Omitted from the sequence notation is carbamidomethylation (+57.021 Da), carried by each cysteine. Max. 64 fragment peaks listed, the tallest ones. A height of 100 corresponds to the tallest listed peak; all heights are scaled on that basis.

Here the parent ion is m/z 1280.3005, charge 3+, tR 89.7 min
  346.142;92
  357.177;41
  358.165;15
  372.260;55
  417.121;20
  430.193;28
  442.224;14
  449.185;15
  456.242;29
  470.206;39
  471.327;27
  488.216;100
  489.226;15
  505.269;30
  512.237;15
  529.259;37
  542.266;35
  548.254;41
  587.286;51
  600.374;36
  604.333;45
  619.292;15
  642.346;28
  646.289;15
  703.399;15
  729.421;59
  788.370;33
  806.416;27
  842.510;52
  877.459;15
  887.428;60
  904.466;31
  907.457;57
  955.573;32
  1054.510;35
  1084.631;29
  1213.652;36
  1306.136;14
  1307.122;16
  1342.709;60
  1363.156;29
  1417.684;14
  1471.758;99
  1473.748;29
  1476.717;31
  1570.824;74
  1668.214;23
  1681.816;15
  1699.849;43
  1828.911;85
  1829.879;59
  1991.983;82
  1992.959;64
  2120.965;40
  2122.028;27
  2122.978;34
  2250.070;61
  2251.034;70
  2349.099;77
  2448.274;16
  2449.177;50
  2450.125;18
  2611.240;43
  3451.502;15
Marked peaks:
ion	m/z
y3 +KPK	372.26
y4 +V	471.33
y5 +E	600.37
y6 +E	729.42
y7 +I	842.51
y8 +I	955.57
y9 +E	1084.63
y10 +E	1213.65
y11 +E	1342.71
y12 +E	1471.76
y13 +V	1570.82
y14 +E	1699.85
y15 +E	1828.91
y16 +Y	1991.98
y18 +EE	2250.07
y19 +V	2349.10
y21 +YV	2611.24
y21^2	1306.14
y24^2 +EVI	1476.72
b5	488.22
b6 +V	587.29
b8 +SN	788.37
b9 +V	887.43
b5-H2O	470.21
b14-NH3	1473.75
b17-H2O	1829.88
b18-H2O	1992.96
b19-H2O	2122.03
b19-NH3	2122.98
b20-H2O	2251.03
int VMD	346.14
int SNVE	430.19
int EVIY	505.27
Candidate sequences:
- AAVMDVSNVEVIYVVEEYEEVEEEEIIEEVKPK, very strong
Chemical formula: C170H268N36O62S
Theoretical neutral mass: 3837.8646 Da
Share of listed intensity explained: 68%
Cleavages seen: 21 of 32
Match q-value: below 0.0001
Protein: Stretchin-Mlck, isoform R (Strn-Mlck, A1ZA73)
Observed mass: 3837.880 Da

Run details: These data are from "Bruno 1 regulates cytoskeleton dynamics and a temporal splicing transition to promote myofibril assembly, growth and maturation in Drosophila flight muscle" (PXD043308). Origin (species): Drosophila melanogaster. The peptides come from proteins digested with trypsin. The measurements used Q Exactive HF as the mass spectrometer and HCD for fragmentation.